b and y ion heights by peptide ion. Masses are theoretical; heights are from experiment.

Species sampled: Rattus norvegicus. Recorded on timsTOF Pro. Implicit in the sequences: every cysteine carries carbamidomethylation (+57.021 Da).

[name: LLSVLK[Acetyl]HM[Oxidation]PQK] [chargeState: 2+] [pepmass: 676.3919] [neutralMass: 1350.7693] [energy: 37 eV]
Peak m/z|int %|label
227.175|36.9|b2
275.171|82.5|y2
314.207|67.0|b3
372.224|48.5|y3
413.276|49.5|b4
519.260|88.3|y4
526.360|33.0|b5
656.318|100.0|y5
696.465|29.1|b6
826.424|54.3|y6
833.524|28.1|b7
939.508|45.6|y7
980.560|59.2|b8
1038.576|43.7|y8
1125.609|65.0|y9

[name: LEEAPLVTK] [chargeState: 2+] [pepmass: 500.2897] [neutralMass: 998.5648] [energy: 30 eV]
Peak m/z|int %|label
248.160|100.0|y2
347.229|22.6|y3
443.214|18.1|b4
460.313|52.2|y4
540.266|34.2|b5
557.366|76.8|y5
628.403|67.1|y6
752.419|15.5|b7
757.445|66.5|y7
886.488|76.8|y8

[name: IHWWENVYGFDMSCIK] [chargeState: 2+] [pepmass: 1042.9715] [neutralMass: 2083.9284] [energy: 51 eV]
Peak m/z|int %|label
251.150|93.9|b2
260.197|52.5|y2
420.228|42.4|y3
437.230|81.8|b3
507.260|95.0|y4
623.309|95.9|b4
638.300|100.0|y5
752.352|51.5|b5
753.327|32.3|y6
866.394|58.6|b6
900.395|50.5|y7
957.417|83.8|y8
965.463|81.8|b7
1120.480|55.6|y9
1128.526|63.6|b8
1332.616|77.8|b10
1333.592|36.4|y11
1447.643|68.7|b11
1462.634|10.1|y12
1578.683|56.5|b12
1648.713|29.3|y13